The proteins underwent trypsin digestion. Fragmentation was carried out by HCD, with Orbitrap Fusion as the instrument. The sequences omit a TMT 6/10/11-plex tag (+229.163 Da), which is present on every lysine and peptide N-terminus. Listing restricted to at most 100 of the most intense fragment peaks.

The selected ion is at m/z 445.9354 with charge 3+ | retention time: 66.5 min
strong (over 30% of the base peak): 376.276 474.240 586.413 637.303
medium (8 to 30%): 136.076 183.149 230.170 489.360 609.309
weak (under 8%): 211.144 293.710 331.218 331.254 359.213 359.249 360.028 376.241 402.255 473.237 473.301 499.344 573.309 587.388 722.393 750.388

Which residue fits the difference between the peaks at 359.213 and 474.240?
The distance between the peaks is 115.027, which fits the residue mass of aspartate (D), 115.027.

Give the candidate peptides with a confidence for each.
EDYIPIK (0.99)

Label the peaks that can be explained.
474.240 → b2
376.276 → y1
637.303 → b3
586.413 → y3
489.360 → y2
609.309 → a3
230.170 → cleaved tag
183.149 → int IP-CO
136.076 → imm. Y
359.213 → b1
293.710 → y3 2+
750.388 → b4
722.393 → a4
331.218 → a1
211.144 → int IP
359.249 → y1-NH3

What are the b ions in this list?
b1, b2, b3 and b4.

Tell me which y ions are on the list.
y1, y2 and y3.

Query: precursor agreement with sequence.
A theoretical m/z of 445.9357 puts the error at -0.6 ppm.

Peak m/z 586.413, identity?
The peak at m/z 586.413 is assigned to y3, which represents the last 3 residues (PIK), charge 1+.